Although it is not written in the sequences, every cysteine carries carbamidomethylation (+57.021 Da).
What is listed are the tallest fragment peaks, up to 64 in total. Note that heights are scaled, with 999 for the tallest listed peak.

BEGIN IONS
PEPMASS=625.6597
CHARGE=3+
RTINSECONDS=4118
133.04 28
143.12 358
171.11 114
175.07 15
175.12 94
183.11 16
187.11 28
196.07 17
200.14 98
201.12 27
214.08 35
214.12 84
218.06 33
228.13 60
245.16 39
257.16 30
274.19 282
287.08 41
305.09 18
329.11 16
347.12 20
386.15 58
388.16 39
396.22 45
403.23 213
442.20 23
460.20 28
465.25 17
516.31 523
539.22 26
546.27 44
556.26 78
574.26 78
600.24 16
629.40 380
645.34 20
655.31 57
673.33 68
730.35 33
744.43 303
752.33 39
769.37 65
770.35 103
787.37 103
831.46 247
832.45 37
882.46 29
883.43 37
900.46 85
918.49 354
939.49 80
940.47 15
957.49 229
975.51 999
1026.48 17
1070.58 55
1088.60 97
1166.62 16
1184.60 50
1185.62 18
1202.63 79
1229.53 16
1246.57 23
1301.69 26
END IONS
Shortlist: {"GIGCSVVNIGSSDIIEVR": "99%"}
PTMs: only the fixed ones
Precursor mass error: +0.3 ppm
Matched intensity: 90%
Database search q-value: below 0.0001
Taxon: Sordaria macrospora
Neutral mass: 1873.957 Da
Peaks accounted for: {"175.12": "y1", "274.19": "y2", "403.23": "y3", "516.31": "y4", "629.40": "y5", "744.43": "y6", "831.46": "y7", "918.49": "y8", "975.51": "y9", "1088.60": "y10", "1202.63": "y11", "1301.69": "y12", "171.11": "b2", "228.13": "b3", "388.16": "b4", "574.26": "b6", "673.33": "b7", "787.37": "b8", "900.46": "b9", "957.49": "b10", "1246.57": "b13", "257.16": "y2-17", "1070.58": "y10-18", "1185.62": "y11-17", "556.26": "b6-18", "655.31": "b7-18", "769.37": "b8-18", "770.35": "b8-17", "882.46": "b9-18", "883.43": "b9-17", "940.47": "b10-17", "1229.53": "b13-17", "143.12": "a2", "200.14": "a3", "546.27": "a6", "645.34": "a7", "175.07": "int. SS", "187.11": "int. SV", "214.12": "int. VN", "218.06": "int. GC", "287.08": "int. GCS-18", "305.09": "int. GCS", "133.04": "imm. C(cam)"}

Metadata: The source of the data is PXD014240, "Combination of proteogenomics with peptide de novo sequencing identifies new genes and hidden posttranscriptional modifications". Species of origin: Sordaria macrospora. Recorded for this sample: strain: R19027 (wild type); genotype: wild type; genome: PRJNA391581; material: mycelium; time: 7 days; medium: BMM liquid medium; method: trypsin digestion, pH 8. Peptides were generated by digestion with trypsin.